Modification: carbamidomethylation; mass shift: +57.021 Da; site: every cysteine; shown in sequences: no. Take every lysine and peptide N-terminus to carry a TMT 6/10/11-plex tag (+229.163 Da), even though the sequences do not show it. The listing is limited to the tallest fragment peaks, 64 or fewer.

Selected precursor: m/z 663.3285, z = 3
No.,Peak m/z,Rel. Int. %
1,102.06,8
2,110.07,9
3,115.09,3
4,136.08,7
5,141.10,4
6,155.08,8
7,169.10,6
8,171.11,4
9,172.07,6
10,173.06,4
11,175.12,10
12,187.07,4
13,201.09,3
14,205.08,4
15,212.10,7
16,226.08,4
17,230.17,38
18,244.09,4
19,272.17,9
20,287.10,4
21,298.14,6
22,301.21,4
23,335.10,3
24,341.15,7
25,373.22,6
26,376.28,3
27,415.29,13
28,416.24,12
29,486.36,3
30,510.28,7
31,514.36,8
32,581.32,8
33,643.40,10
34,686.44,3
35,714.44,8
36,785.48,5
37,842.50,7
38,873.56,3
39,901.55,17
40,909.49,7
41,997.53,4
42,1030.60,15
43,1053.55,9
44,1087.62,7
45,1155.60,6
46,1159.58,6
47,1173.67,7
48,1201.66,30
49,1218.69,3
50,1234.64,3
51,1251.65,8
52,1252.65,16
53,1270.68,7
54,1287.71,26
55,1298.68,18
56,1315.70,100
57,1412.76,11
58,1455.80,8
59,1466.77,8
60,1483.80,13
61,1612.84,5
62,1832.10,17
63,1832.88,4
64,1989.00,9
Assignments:
| m/z | ion |
|---|---|
| 205.08 | y(2) |
| 301.21 | b(1) |
| 416.24 | b(2) |
| 901.55 | b(5) |
| 1030.60 | b(6) |
| 1087.62 | b(7) |
| 1201.66 | b(8) |
| 1315.70 | b(9) |
| 1412.76 | b(10) |
| 1483.80 | b(11) |
| 1612.84 | b(12) |
| 187.07 | y(2)-18 |
| 244.09 | y(3)-18 |
| 1298.68 | b(9)-17 |
| 1466.77 | b(11)-17 |
| 873.56 | a(5) |
| 1173.67 | a(8) |
| 1287.71 | a(9) |
| 1455.80 | a(11) |
| 141.10 | int(PA-28) |
| 169.10 | int(PA) |
| 172.07 | int(GN) |
| 173.06 | int(GD) |
| 201.09 | int(AE) |
| 212.10 | int(NP) |
| 287.10 | int(NGD) |
| 298.14 | int(PAE) |
| 415.29 | int(GK) |
| 102.06 | imm(E) |
| 230.17 | tag ion |
ID: ADAGKEGNNPAENGDA
ID confidence: 99%
Elemental formula: C75[13C]8H132N22[15N]2O32 | Calculated monoisotopic mass: 1986.9649 Da | Precursor mass error: -0.6 ppm | Matched intensity: 63% | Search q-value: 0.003 | Protein match: Non-histone chromosomal protein HMG-17 (HMGN2, P05204) | Location: 60-75 | Neutral mass: 1986.964 Da | Residues whose order the peaks leave open: A3-K5, N13-G14, D15-A16

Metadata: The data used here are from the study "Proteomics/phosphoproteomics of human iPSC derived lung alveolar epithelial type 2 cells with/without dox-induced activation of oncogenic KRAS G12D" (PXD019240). Sample source (organism): Homo sapiens. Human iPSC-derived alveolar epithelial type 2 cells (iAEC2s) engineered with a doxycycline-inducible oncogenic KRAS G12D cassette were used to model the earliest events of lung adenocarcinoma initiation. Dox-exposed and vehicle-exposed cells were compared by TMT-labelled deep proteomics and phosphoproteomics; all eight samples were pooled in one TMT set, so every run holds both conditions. The digestion used trypsin. Instrument | Q Exactive HF-X. The peak lists were processed by MaxQuant, which moves fragments of known charge to their 1+ m/z.